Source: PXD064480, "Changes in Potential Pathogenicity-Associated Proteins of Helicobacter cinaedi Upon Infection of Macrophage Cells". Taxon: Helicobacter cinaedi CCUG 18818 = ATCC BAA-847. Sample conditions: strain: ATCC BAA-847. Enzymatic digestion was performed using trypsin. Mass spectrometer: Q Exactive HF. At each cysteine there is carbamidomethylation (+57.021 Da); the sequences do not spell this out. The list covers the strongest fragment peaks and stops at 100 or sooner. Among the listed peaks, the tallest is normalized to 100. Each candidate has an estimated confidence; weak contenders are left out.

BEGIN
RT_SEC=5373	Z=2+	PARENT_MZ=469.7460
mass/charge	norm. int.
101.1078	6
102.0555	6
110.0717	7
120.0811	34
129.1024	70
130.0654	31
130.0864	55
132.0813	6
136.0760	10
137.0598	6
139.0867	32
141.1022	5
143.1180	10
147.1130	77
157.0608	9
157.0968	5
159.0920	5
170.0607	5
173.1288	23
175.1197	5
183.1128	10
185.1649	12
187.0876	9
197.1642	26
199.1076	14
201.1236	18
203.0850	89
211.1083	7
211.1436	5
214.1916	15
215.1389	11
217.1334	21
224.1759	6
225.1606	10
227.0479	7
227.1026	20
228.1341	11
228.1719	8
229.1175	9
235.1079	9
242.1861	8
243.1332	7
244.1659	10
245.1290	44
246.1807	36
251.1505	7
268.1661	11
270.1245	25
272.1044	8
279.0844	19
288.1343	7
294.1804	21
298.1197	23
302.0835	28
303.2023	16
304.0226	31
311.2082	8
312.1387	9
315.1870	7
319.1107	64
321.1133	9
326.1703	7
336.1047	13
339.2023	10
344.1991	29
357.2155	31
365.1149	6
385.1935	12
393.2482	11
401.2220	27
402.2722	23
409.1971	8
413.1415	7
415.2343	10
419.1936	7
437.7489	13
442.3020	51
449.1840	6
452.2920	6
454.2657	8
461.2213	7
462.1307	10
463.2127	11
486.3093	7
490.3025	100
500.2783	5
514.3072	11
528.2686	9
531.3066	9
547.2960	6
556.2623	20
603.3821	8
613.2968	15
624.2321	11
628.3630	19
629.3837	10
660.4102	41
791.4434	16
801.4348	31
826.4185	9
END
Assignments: 147.1130 (y1); 246.1807 (y2); 393.2482 (y3); 490.3025 (y4); 603.3821 (y5); 660.4102 (y6); 791.4434 (y7); 279.0844 (b2); 336.1047 (b3); 449.1840 (b4); 129.1024 (y1-H2O); 130.0864 (y1-NH3); 228.1719 (y2-H2O); 272.1044 (b3-CH4SO); 437.7489 (precursor-CH4SO++); 268.1661 (int GLP); 344.1991 (int PFV); 415.2343 (int GLPF); 101.1078 (imm K); 120.0811 (imm F)
First choice: M(ox)MGLPFVK (prob. 0.95)
Chemical formula: C43H71N9O10S2; Calculated mass: 937.4765 Da; Mass error: +1.0 ppm; Protein: ATP-dependent protease ATP-binding subunit (hslU, A0AAI8QFP7); Observed mass: 937.477 Da